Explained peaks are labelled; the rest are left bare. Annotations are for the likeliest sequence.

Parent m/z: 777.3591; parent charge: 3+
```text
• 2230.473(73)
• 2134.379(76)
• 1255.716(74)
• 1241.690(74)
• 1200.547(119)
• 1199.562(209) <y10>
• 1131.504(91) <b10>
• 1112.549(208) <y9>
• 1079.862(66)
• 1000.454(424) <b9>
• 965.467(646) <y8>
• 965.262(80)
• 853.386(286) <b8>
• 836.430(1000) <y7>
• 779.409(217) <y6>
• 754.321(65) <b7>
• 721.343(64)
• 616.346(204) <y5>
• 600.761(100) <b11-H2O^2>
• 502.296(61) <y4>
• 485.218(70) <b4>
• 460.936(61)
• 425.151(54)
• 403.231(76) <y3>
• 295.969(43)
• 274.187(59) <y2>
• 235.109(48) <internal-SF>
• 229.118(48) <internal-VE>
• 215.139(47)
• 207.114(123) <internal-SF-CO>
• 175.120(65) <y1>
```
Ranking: {"SPYHPDGVFMSFEGYNVEVR": "confident, 99%"}
PTMs: none; Molecular formula: C106H148N26O32S; Calculated mass: 2329.0474 Da; Explained intensity: 83%; Source protein: D-glucuronyl C5-epimerase (Glce, Q9EPS3); Location: 166-185; Species: Mus musculus; Precursor neutral mass: 2329.055 Da; Residues the ladder does not order: S1-H4, P5-G7

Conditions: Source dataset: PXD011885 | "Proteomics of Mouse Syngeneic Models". The sample is from Mus musculus. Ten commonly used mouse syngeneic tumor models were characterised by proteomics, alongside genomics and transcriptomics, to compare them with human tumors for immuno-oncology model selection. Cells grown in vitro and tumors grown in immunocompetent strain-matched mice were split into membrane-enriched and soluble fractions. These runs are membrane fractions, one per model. Recorded for this sample: strain: RENCA; tumor type: renal cancer; extract: membrane-enriched fraction. The protease used was trypsin. Data were collected with HCD fragmentation on Q Exactive.